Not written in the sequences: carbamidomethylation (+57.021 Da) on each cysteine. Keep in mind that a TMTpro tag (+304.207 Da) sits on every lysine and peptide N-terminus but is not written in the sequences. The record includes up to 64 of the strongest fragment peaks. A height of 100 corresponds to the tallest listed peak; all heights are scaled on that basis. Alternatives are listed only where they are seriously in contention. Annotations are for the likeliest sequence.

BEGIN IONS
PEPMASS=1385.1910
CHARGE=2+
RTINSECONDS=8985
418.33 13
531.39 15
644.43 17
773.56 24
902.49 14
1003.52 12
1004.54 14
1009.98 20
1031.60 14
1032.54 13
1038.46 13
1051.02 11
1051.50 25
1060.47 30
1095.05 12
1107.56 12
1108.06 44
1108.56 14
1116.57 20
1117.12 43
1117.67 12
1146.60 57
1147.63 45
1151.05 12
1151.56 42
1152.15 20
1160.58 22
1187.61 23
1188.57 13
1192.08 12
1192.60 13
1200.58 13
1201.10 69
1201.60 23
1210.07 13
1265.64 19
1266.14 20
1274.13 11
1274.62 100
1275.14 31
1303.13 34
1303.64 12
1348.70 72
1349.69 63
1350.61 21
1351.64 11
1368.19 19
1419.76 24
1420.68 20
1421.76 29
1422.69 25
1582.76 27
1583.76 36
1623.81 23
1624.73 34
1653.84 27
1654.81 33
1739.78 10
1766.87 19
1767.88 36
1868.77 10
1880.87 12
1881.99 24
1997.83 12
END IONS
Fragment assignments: 1003.52 -> y9+; 1116.57 -> y10+ +L; 1187.61 -> y11+ +A; 1421.76 -> y13+ +AY; 1623.81 -> y15+ +SD; 418.33 -> b1+ +L; 531.39 -> b2+ +L; 644.43 -> b3+ +L; 773.56 -> b4+ +E; 902.49 -> b5+ +E; 1031.60 -> b6+ +E; 1146.60 -> b7+ +D; 1348.70 -> b9+ +SD; 1419.76 -> b10+ +A; 1582.76 -> b11+ +Y; 1653.84 -> b12+ +A; 1766.87 -> b13+ +L; 1880.87 -> b14+ +N; 1274.62 -> b20++; 1303.13 -> b21++ +G; 1147.63 -> b7+ 13C; 1188.57 -> y11+ 13C; 1349.69 -> b9+ 13C; 1420.68 -> b10+ 13C; 1422.69 -> y13+ 13C; 1654.81 -> b12+ 13C
Candidate peptides:
1. LLLEEEDSDAYALNHTLSVEGF (prob. 99%)
Mods: only the fixed ones
Elemental formula: C117[13C]7H190N26[15N]2O43
Calculated mass: 2768.3717 Da
Mass error: -1.5 ppm
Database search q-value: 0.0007
Protein match: POU domain class 2-associating factor 1 (POU2AF1, Q16633)
Residues: 235-256
Residues the ladder does not order: S8-D9, H15-E20

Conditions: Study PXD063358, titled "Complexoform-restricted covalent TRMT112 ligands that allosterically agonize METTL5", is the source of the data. Sample origin: Homo sapiens. The protease here was trypsin. Fragmentation was done with CID. Fragments were measured at unit resolution, so match them within 0.5 m/z.